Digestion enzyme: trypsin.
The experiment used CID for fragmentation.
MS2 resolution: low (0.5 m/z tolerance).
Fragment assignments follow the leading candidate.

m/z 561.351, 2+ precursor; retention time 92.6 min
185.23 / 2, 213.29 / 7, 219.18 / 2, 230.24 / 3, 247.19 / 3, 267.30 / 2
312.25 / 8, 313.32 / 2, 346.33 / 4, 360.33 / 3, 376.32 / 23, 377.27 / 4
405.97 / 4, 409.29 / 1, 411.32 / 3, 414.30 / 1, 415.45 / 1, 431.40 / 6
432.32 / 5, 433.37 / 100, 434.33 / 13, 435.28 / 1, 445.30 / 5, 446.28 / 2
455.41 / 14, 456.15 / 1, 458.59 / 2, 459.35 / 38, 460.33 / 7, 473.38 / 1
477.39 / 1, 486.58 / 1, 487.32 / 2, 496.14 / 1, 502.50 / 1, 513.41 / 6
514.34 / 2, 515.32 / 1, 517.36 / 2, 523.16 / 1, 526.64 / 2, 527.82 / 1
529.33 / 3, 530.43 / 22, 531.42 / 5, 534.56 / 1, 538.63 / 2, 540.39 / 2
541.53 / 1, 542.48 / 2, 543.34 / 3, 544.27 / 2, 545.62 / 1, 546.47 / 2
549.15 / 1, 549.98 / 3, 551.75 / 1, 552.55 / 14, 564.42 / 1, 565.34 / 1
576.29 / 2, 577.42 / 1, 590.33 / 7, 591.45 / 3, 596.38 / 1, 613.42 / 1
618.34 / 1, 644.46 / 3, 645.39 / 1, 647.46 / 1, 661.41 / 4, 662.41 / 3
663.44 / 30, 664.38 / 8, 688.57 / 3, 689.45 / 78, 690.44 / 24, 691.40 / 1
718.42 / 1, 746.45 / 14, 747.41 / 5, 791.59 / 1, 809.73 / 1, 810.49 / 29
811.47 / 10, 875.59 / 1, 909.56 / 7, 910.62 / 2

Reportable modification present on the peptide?
Yes. To report: a TMT 6/10/11-plex tag on K8.

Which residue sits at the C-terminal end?
The residue is lysine (K).

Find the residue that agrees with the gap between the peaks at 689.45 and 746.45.
Gap 57.00: glycine (G), residue mass 57.02.

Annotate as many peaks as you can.
376.32 is y1 +K(tmt), 433.37 is y2 +G, 663.44 is y4 +VM, 810.49 is y5 +F, 405.97 is y5++, 909.56 is y6 +V, 455.41 is y6++, 213.29 is b2 +VL, 312.25 is b3 +V, 459.35 is b4 +F, 689.45 is b6 +VM, 746.45 is b7 +G, 540.39 is b5-H2O, 185.23 is a2, 530.43 is a5, 661.41 is a6, 552.55 is precursor-H2O++, 377.27 is y1 isotope, 434.33 is y2 isotope, 460.33 is b4 isotope, 664.38 is y4 isotope, 690.44 is b6 isotope, 747.41 is b7 isotope, 811.47 is y5 isotope, 910.62 is y6 isotope

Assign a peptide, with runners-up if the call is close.
1. VLVFVMGK(tmt) | almost certain, 99%

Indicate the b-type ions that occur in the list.
b2, b3, b4, b6 and b7.

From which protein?
Profilin-2 (PFN2, P35080), residues 109 to 116.

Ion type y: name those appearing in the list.
y1, y2, y4, y5 and y6.

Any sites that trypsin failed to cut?
There are none.